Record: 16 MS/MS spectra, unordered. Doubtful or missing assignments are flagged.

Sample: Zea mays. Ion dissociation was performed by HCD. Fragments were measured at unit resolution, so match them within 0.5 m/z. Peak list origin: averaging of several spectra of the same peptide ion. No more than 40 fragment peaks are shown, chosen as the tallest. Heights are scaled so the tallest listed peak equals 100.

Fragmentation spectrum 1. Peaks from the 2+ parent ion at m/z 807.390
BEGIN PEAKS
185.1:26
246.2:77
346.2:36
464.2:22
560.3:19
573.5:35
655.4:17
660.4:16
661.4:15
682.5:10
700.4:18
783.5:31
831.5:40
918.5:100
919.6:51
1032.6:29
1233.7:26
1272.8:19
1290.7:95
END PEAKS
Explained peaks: y8+ at 918.5, y12+ at 1290.7, y2+ at 246.2, y8+ isotope at 919.6, y7+ at 831.5, y5+ at 573.5, b7+ at 783.5, y11+ at 1233.7, b4-H2O+ at 464.2, y12-H2O+ at 1272.8
Candidates:
  C[Carbamidomethyl]YGTTLSEEIVDVK 90%
Modifications: carbamidomethylation on C1 | Bond coverage: 6 of 13

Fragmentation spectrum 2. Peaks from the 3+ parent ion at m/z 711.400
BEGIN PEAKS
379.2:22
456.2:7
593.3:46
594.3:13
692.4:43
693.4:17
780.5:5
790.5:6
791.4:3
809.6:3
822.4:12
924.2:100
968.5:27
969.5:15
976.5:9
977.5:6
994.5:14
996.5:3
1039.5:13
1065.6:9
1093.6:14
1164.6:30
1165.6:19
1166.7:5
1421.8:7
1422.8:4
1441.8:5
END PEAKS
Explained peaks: y17++ at 924.2, y5+ at 593.3, y6+ at 692.4, b12+ at 1164.6, y8+ at 968.5, y3+ at 379.2, b12+ isotope at 1165.6, y8+ isotope at 969.5, b10+ at 994.5, b11+ at 1093.6, y9+ at 1039.5, y5+ isotope at 594.3, a11+ at 1065.6, b10-H2O+ at 976.5, y13+ at 1421.8, b5+ at 456.2, b8-H2O+ at 790.5
Candidates:
  DAVGLVRPVSVAFEVITGFR 90%
Modifications: none | Bond coverage: 9 of 19

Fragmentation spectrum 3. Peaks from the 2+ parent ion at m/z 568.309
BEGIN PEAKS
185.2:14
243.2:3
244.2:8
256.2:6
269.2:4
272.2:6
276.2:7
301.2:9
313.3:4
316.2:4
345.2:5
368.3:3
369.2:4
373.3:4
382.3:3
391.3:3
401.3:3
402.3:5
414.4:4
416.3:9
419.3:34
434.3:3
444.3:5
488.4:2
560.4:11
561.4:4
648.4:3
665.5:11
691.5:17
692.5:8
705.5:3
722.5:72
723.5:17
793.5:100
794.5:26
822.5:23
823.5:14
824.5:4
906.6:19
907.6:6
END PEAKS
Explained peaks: y8+ at 793.5, y7+ at 722.5, y4+ at 419.3, y8+ isotope at 794.5, y9+ at 906.6, y7+ isotope at 723.5, y6+ at 665.5, y2-NH3+ at 244.2, y9+ isotope at 907.6, y4-NH3+ at 402.3, b5+ at 414.4, y4-H2O+ at 401.3, y2-H2O+ at 243.2, y7-NH3+ at 705.5, y6-NH3+ at 648.4
Candidates:
  ASAIAGFVSANK 90%
Modifications: none | Bond coverage: 5 of 11

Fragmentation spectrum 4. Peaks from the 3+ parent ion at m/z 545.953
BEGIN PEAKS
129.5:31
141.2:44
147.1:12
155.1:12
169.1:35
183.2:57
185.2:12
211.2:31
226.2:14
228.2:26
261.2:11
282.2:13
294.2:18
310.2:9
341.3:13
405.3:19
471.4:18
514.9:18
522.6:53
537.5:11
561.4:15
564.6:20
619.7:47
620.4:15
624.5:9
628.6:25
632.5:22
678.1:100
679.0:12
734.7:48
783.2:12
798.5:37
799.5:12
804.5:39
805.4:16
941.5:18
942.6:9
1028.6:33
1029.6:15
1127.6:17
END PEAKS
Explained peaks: y14++ at 678.1, y16+++ at 522.6, y15++ at 734.7, a2+ at 141.2, y9+ at 804.5, b2+ at 169.1, y11+ at 1028.6, y13++ at 628.6, y7+ at 632.5, y12++ at 564.6, y4+ at 405.3, y11++ at 514.9, y10++ at 471.4, y10+ at 941.5, y12+ at 1127.6, y9+ isotope at 805.4, y11+ isotope at 1029.6, y6+ at 561.4, b3+ at 282.2, y16++ at 783.2, y1+ at 147.1, y2+ at 261.2, y10+ isotope at 942.6
Candidates:
  APIVQVSHGDAGVGSNK 99%
Modifications: none | Bond coverage: 13 of 16

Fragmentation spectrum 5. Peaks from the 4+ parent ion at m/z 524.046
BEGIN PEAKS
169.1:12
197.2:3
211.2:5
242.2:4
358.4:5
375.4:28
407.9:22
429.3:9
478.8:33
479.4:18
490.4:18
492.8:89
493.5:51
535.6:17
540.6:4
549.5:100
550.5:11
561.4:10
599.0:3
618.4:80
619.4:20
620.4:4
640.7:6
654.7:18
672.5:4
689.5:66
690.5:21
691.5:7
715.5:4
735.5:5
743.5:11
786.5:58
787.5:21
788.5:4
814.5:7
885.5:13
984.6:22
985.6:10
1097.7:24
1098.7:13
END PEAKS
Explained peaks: b11++ at 549.5, b10++ at 492.8, y6+ at 618.4, y7+ at 689.5, y8+ at 786.5, y3+ at 375.4, b11+ at 1097.7, b8++ at 407.9, b10+ at 984.6, y8+ isotope at 787.5, y7+ isotope at 690.5, y6+ isotope at 619.4, y4+ at 490.4, b13++ at 654.7, b17+++ at 535.6, b11+ isotope at 1098.7, b9+ at 885.5, b7+ at 743.5, b10+ isotope at 985.6, y5+ at 561.4, b8+ at 814.5, y3-NH3+ at 358.4, y15-H2O++ at 735.5, b3+ at 242.2, a7+ at 715.5, b11-H2O++ at 540.6, y7-NH3+ at 672.5
Candidates:
  AAVLNHHAAVLPLPAGADLSR 99%
Modifications: none | Bond coverage: 12 of 20

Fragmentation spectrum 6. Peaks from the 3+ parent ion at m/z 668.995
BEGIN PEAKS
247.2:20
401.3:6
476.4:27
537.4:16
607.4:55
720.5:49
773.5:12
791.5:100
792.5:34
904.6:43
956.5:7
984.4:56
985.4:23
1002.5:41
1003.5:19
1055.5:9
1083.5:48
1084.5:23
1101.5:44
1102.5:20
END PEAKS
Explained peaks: y7+ at 791.5, b9-H2O+ at 984.4, y5+ at 607.4, y6+ at 720.5, b10-H2O+ at 1083.5, b10+ at 1101.5, y8+ at 904.6, b9+ at 1002.5, y7+ isotope at 792.5, y4+ at 476.4, b9-H2O+ isotope at 985.4, b10-H2O+ isotope at 1084.5, b10+ isotope at 1102.5, b9+ isotope at 1003.5, b7+ or y7-H2O+ at 773.5
Candidates:
  EYNASHADNVIAIMLDTK 90%
Modifications: none | Bond coverage: 6 of 17

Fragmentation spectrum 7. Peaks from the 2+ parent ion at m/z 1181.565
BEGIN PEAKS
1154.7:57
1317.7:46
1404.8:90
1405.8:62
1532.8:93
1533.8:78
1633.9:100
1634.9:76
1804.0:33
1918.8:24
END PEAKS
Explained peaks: y15+ at 1633.9, y14+ at 1532.8, y12+ at 1404.8, y14+ isotope at 1533.8, y15+ isotope at 1634.9, y12+ isotope at 1405.8, y10+ at 1154.7, y11+ at 1317.7, y17+ at 1804.0, y18+ at 1918.8
Candidates:
  AC[Carbamidomethyl]LVDGLTGASYTYAEVESLSR 90%
Modifications: carbamidomethylation on C2 | Bond coverage: 7 of 21

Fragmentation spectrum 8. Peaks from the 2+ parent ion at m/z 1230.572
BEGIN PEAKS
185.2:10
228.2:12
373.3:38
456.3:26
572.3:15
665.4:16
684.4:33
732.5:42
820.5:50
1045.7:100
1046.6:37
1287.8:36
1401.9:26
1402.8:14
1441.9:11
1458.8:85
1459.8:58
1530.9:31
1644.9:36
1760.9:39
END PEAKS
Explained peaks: y9+ at 1045.7, y13+ at 1458.8, y13+ isotope at 1459.8, y6+ at 732.5, y3+ at 373.3, y9+ isotope at 1046.6, y11+ at 1287.8, y15+ at 1644.9, b6-NH3+ at 684.4, y12+ at 1401.9, b4-H2O+ at 456.3, y12+ isotope at 1402.8, y13-NH3+ at 1441.9
Candidates:
  ETNENLDDAGNELILSDEDVVR 90%
Modifications: none | Bond coverage: 7 of 21

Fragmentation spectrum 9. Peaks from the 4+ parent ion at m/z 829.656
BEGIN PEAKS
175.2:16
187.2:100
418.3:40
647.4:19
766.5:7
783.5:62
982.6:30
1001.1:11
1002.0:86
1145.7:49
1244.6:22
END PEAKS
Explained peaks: a2+ at 187.2, y6+ at 783.5, y3+ at 418.3, y1+ at 175.2, y17++ at 1001.1, y6-NH3+ at 766.5
Candidates:
  DVVASYLEGGKPVDEGVEDAFELLHEVNER 60%

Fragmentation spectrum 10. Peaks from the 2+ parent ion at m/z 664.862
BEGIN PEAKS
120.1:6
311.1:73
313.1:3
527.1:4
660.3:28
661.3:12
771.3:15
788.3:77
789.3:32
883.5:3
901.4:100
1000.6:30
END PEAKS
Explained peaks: y8+ at 901.4, y7+ at 788.3, b3-H2O+ at 311.1, y7+ isotope at 789.3, y9+ at 1000.6, y6+ at 660.3, y7-NH3+ at 771.3, y6+ isotope at 661.3, y10-H2O++ at 527.1, y8-H2O+ at 883.5
Candidates:
  EQAVIQEATIAR 90%
Modifications: none | Bond coverage: 4 of 11

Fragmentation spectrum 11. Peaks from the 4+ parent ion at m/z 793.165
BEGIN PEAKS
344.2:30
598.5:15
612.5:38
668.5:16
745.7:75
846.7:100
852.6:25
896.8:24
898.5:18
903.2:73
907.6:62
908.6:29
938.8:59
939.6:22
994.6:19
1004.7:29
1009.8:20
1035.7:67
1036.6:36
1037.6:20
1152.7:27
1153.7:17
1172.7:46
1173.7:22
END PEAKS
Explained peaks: y16++ at 846.7, y14++ at 745.7, y17++ at 903.2, y10+ at 1035.7, y9+ at 907.6, y18++ at 938.8, y11+ at 1172.7, b12++ at 612.5, y10+ isotope at 1036.6, a4+ at 344.2, y29+++ at 1004.7, y9+ isotope at 908.6, b11+ at 1152.7, y11+ isotope at 1173.7, y20++ at 1009.8, b11+ isotope at 1153.7, b6+ at 598.5
Candidates:
  ASNVLLRPDADAAALSDFGLHQLFAASTAAR 90%
Modifications: none | Bond coverage: 11 of 30

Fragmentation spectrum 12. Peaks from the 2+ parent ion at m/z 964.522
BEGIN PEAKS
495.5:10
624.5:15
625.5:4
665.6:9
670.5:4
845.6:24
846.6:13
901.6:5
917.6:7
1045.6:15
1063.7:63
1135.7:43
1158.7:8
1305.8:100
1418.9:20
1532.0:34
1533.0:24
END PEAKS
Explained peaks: y9+ at 1063.7, y14+ at 1532.0, y14+ isotope at 1533.0, y7+ at 845.6, y9-H2O+ at 1045.6, b6+ at 624.5, y7+ isotope at 846.6, b6+ isotope at 625.5
Candidates:
  EAPVNIGLAAFDVLEEIK 60%

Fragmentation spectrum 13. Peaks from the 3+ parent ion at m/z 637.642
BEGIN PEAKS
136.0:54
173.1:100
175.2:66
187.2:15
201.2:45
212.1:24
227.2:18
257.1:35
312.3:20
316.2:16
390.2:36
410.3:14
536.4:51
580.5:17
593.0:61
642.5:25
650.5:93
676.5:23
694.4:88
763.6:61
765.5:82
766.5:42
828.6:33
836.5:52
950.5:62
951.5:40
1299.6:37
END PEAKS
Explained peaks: y12++ at 650.5, y6+ at 694.4, y7+ at 765.5, y1+ at 175.2, y9+ at 950.5, y11++ at 593.0, y14++ at 763.6, y8+ at 836.5, y4+ at 536.4, y7+ isotope at 766.5, y9+ isotope at 951.5, y12+ at 1299.6, b3+ at 257.1, y6-H2O+ at 676.5, y2+ at 312.3
Candidates:
  ANAELIDSFNAAGTHSHR 99%
Modifications: none | Bond coverage: 11 of 17

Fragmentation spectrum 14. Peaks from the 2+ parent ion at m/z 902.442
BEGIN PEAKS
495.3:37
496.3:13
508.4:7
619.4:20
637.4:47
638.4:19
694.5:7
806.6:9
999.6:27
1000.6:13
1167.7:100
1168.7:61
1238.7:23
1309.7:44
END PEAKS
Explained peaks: y11+ at 1167.7, y11+ isotope at 1168.7, b6+ at 637.4, y13+ at 1309.7, b4+ at 495.3, y9+ at 999.6, y12+ at 1238.7, b6-H2O+ at 619.4, b6+ isotope at 638.4, b4+ isotope at 496.3, y9+ isotope at 1000.6
Candidates:
  EEHVAAPAPAVEETPEK 90%
Modifications: none | Bond coverage: 4 of 16

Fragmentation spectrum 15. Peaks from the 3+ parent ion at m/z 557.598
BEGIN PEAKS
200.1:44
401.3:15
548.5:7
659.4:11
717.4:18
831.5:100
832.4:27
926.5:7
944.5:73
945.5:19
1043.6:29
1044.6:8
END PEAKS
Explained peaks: y7+ at 831.5, y8+ at 944.5, b2+ at 200.1, y9+ at 1043.6, y7+ isotope at 832.4, y8+ isotope at 945.5, y5+ at 659.4, y9+ isotope at 1044.6, y8-H2O+ at 926.5
Candidates:
  AQVDDVVIN[Deamidated]GSMEHR 90%
Modifications: deamidation on N9 | Bond coverage: 5 of 14

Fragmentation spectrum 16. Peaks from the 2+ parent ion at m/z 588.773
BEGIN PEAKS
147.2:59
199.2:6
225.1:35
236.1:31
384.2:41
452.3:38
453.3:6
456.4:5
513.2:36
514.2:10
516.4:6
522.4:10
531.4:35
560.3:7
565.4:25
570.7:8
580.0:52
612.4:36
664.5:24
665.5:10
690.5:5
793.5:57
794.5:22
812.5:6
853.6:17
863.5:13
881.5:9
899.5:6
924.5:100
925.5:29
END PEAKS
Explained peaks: y8+ at 924.5, y1+ at 147.2, y7+ at 793.5, precursor-H2O++ at 580.0, b3+ at 384.2, y4+ at 452.3, b5+ at 612.4, b4+ at 513.2, y9++ at 531.4, a2+ at 225.1, y8+ isotope at 925.5, y5+ at 565.4, y6+ at 664.5, y7+ isotope at 794.5, y6+ isotope at 665.5, y9-H2O++ at 522.4, b4+ isotope at 514.2, b8-H2O+ at 881.5, b7+ at 812.5, y4+ isotope at 453.3, b8+ at 899.5
Candidates:
  DHMEVISSMK 99%
Modifications: none | Bond coverage: 9 of 9